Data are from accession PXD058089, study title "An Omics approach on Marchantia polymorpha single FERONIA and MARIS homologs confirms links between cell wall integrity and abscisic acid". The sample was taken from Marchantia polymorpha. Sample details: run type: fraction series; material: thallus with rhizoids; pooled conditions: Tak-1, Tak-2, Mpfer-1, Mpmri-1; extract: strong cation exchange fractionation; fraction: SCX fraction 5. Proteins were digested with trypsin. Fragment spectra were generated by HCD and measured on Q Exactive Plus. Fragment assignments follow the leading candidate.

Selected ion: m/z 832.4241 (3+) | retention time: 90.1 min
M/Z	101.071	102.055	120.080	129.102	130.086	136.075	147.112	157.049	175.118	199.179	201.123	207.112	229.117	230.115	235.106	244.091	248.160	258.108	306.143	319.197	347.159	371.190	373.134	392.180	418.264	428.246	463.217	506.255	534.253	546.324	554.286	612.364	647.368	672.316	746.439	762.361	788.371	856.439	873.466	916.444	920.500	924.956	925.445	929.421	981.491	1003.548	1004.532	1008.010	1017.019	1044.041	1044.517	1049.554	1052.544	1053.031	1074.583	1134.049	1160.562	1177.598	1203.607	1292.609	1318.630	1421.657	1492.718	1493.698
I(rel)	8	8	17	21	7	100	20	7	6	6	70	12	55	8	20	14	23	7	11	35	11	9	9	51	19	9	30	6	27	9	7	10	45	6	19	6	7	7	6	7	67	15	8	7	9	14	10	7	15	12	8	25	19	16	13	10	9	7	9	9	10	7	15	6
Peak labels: y1+ = 147.11 | y2+ = 248.16 | y3+ = 319.20 | y4+ = 418.26 | y5+ = 546.32 | y6+ = 647.37 | y7+ = 746.44 | y9+ = 920.50 | y10+ = 1049.55 | y11+ = 1177.60 | y12+ = 1292.61 | y13+ = 1421.66 | y14+ = 1492.72 | y18++ = 981.49 | y19++ = 1017.02 | y20++ = 1052.54 | b2+ = 229.12 | b3+ = 392.18 | b4+ = 463.22 | b5+ = 534.25 | b7+ = 762.36 | b9+ = 1003.55 | b10+ = 1074.58 | b11+ = 1203.61 | b12+ = 1318.63 | b14++ = 788.37 | b17++ = 924.96 | y1-H2O+ = 129.10 | y1-NH3+ = 130.09 | y11-NH3+ = 1160.56 | y19-H2O++ = 1008.01 | y20-NH3++ = 1044.04 | b17-NH3++ = 916.44 | a2+ = 201.12 | YA-CO internal = 207.11 | YA internal = 235.11 | DQ internal = 244.09 | QE internal = 258.11 | YAA internal = 306.14 | AALD internal = 371.19 | EDQ internal = 373.13 | ALDK internal = 428.25 | imm(Q) = 101.07 | imm(E) = 102.06 | imm(Y) = 136.08
Match: DLYAALDKIAEDQESSVTQVATK
Reliability: firm
Modified residues: none
Theoretical neutral mass: 2494.2439 Da
Precursor error: +2.6 ppm
Measured neutral mass: 2494.250 Da
Order not fixed by the main ion series: D1-L2, L6-D7, K8-I9